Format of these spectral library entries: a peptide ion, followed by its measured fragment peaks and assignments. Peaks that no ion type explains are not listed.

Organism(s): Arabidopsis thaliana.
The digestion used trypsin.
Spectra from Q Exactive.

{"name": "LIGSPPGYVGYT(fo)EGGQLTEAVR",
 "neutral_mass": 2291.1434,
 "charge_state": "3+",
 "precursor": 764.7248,
 "MZ": [345.229, 415.199, 474.272, 547.327, 571.290, 575.317, 604.343, 622.357, 670.385, 688.405, 767.420, 785.418, 799.442, 816.446, 856.467, 866.482, 873.482, 884.494, 904.434, 913.473, 923.501, 930.504, 941.514, 952.460, 961.471, 1041.527, 1059.547, 1086.567, 1104.565, 1170.577, 1188.596, 1344.625, 1351.667, 1362.670, 1390.675, 1408.677, 1507.733],
 "abundance": [14, 9, 18, 2, 7, 66, 2, 2, 5, 63, 12, 24, 4, 24, 5, 8, 41, 15, 3, 14, 8, 100, 19, 10, 75, 9, 45, 6, 10, 33, 31, 7, 13, 10, 8, 57, 13],
 "ann": ["y_3", "PPGY internal", "y_4", "b_6-H2O", "PPGYVG internal", "y_5", "b_7-H2O", "b_7", "y_6-H2O", "y_6", "b_8-H2O", "b_8", "y_7-NH3", "y_7", "y_8-NH3", "b_9-H2O", "y_8", "b_9", "y_17-NH3++", "y_9-NH3", "b_10-H2O", "y_9", "b_10", "y_18-H2O++", "y_18++", "y_10-H2O", "y_10", "b_11-H2O", "b_11", "y_11-H2O", "y_11", "b_13-H2O", "y_12", "b_13", "y_13-H2O", "y_13", "y_14"]}
Assignment confidence: good, 90%